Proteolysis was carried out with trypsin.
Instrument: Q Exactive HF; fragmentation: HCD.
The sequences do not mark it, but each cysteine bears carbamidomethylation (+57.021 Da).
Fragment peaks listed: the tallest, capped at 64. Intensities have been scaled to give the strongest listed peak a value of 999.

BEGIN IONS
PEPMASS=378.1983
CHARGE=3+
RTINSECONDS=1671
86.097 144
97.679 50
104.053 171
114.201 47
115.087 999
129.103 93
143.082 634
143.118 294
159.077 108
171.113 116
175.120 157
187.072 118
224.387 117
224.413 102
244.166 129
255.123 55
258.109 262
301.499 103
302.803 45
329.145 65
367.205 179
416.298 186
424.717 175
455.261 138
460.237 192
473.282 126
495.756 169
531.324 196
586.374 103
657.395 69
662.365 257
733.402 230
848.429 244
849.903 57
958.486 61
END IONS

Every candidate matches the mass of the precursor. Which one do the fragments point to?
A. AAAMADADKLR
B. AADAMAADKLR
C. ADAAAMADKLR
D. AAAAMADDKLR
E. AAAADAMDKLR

E fits best.

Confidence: almost certain, 99%
Interpreted peaks: 175.12: y1 | 416.30: y3 | 531.32: y4 | 662.37: y5 | 733.40: y6 | 367.21: y6++ | 848.43: y7 | 424.72: y7++ | 460.24: y8++ | 495.76: y9++ | 143.08: b2 | 115.09: a2 | 159.08: internal AD-CO | 187.07: internal AD | 258.11: internal AAD | 329.15: internal AAAD | 86.10: imm(L/I) | 104.05: imm(M)